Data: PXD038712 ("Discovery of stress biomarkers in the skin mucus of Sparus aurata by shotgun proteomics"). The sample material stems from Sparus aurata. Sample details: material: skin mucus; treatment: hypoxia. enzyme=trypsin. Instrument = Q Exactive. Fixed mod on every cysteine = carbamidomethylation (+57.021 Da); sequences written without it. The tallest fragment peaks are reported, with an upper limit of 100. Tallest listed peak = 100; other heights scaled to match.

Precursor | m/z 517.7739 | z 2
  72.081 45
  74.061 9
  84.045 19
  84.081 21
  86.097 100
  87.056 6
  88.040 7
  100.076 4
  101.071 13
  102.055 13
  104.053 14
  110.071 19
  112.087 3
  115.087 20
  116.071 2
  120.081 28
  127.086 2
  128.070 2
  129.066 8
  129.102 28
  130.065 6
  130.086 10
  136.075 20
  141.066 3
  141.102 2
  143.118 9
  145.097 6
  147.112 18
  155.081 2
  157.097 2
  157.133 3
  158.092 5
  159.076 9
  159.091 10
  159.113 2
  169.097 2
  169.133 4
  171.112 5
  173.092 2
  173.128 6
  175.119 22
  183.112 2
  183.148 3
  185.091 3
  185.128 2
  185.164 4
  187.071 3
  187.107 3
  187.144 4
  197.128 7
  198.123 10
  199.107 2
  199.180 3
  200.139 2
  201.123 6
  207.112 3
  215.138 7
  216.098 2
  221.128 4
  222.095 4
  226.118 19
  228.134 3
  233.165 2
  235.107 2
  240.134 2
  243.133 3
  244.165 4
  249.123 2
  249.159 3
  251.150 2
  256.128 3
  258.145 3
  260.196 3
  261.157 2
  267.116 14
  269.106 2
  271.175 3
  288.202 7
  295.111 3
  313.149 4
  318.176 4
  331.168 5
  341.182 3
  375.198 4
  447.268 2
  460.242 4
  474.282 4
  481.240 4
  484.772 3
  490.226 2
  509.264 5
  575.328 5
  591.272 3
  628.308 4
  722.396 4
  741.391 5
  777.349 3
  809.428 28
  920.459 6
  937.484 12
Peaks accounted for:
- imm. L/I, 86.10
- imm. F, 120.08
- y6, 809.43
- y1, 175.12
- imm. Q-NH3, 84.05
- b2, 226.12
- imm. Q, 101.07
- y7, 937.48
- imm. W, 159.09
- a2, 198.12
- imm. T, 74.06
- y2, 288.20
- y7-NH3, 920.46
- y4, 575.33
- parent-NH3^2, 509.26
- y1-NH3, 158.09
- y7-H2O^2, 460.24
- y3, 474.28
- y5, 722.40
- b3, 313.15
- imm. R-NH3, 112.09
- y2-NH3, 271.18
Sequences that fit:
* PQSFTWIR, 0.99
Mods: none
Molecular formula: C49H71N13O12
Theoretical neutral mass: 1033.5345 Da
Error: -1.2 ppm
Bonds covered: 7 of 7
Protein's organism: Sparus aurata
Stretches of unproven order: none